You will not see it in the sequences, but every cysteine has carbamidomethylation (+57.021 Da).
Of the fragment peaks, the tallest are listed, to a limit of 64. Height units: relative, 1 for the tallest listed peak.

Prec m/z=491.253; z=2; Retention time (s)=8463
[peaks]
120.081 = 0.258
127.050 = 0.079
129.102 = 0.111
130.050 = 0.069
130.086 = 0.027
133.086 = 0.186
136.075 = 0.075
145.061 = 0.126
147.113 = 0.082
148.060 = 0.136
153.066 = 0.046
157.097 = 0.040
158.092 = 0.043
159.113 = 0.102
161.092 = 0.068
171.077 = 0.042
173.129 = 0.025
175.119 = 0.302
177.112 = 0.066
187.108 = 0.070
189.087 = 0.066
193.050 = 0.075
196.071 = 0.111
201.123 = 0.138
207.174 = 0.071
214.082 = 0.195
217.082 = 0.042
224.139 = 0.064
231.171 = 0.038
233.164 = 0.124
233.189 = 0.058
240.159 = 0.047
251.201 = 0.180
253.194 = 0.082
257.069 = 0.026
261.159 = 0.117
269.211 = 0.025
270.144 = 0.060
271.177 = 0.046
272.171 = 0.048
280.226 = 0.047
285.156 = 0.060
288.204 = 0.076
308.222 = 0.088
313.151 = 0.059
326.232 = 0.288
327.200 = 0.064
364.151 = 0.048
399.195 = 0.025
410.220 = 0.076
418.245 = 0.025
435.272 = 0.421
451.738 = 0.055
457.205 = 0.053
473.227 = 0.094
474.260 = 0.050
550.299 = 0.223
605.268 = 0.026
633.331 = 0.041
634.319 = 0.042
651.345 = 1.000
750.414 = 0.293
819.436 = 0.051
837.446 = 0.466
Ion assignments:
175.119 → y1
288.204 → y2
435.272 → y3
550.299 → y4
651.345 → y5
750.414 → y6
837.446 → y7
145.061 → b1
158.092 → y1-NH3
271.177 → y2-NH3
418.245 → y3-NH3
633.331 → y5-H2O
634.319 → y5-NH3
819.436 → y7-H2O
410.220 → y7-H2O²⁺
214.082 → b2-H2O
313.151 → b3-H2O
159.113 → int(SV-CO)
173.129 → int(VT-CO)
187.108 → int(SV)
189.087 → int(TD-CO)
201.123 → int(VT)
217.082 → int(TD)
233.164 → int(FL-CO)
261.159 → int(FL)
364.151 → int(TDF)
120.081 → immonium F
Potential peptides:
1. (+43.01)-TSVTDFLR, 99%
PTMs: carbamylation on the N-terminus | Calculated mass: 980.4927 Da | Share of listed intensity explained: 62% | Protein: pre-rRNA 2'-O-ribose RNA methyltransferase FTSJ3 (FTSJ3, Q8IY81) | Protein positions: 252-259 | Species: Homo sapiens | Precursor neutral mass: 980.491 Da | Residues whose order the peaks leave open: none

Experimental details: Source species: Homo sapiens. Sample details: run type: fraction series; strain: HEK293; material: cells; dose: 250 µg peptide; fraction: 01. The proteins underwent trypsin digestion. Fragmentation used: HCD.